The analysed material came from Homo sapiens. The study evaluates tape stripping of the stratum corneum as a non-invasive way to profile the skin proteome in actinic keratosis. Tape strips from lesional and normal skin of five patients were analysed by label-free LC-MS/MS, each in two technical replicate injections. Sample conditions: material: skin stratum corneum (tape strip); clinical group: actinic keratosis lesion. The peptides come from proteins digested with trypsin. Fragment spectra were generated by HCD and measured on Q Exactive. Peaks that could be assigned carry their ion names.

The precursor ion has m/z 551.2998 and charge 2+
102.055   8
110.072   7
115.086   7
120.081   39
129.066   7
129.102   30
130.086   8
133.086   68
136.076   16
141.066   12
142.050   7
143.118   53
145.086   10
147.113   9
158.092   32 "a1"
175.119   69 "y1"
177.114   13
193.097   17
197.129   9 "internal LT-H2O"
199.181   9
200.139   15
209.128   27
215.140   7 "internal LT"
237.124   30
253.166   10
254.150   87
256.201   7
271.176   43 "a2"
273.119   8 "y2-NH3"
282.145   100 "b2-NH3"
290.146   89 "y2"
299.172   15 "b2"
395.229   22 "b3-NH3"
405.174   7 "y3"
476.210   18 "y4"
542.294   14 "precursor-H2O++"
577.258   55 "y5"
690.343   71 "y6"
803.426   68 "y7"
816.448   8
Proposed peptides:
1. (+57.02)-QLLLTADDR - 30%